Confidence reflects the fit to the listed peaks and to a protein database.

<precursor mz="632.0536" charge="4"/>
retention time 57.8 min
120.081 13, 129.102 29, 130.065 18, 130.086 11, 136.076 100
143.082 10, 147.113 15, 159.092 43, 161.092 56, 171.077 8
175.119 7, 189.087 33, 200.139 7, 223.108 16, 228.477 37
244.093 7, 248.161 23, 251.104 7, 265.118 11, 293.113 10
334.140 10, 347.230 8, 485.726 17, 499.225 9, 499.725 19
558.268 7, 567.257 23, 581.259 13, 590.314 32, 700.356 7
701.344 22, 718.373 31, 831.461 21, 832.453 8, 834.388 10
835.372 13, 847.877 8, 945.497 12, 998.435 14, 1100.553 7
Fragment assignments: 147.113: y1 +K, 248.161: y2 +T, 347.230: y3 +V, 590.314: y5 +NE, 718.373: y6 +Q, 831.461: y7 +L, 945.497: y8 +N, 189.087: b2 +TS, 847.877: b14++, 129.102: y1-H2O, 130.086: y1-NH3, 700.356: y6-H2O, 701.344: y6-NH3, 171.077: b2-H2O, 334.140: b3-H2O, 161.092: a2, 223.108: int. SY-CO, 244.093: int. NE, 251.104: int. SY, 265.118: int. YE-CO, 293.113: int. YE, 120.081: imm(F), 136.076: imm(Y), 159.092: imm(W)
Peptide candidates: {"TSYEEFTHKDGVWNLQNEVTK": 0.90}
Modified residues: none
Formula: C112H165N29O38
Theoretical neutral mass: 2524.1870 Da
Share of listed intensity explained: 71%
Cleavages seen: 8 of 20
Source protein: Pre-mRNA-processing-splicing factor 8 (PRPF8, Q6P2Q9)
Species: Homo sapiens
Measured neutral mass: 2524.185 Da
Stretches of unproven order: T1-S2, Y3-W13, N17-E18

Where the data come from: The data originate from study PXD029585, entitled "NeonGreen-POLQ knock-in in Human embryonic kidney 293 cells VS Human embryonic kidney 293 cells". Sample: Homo sapiens. The sample: strain: HEK-293T; material: nuclear extract; extract: mNeonGreen-Trap immunoprecipitation. Digestion of the proteins employed trypsin. Spectra were recorded on Orbitrap Exploris 480 using HCD fragmentation.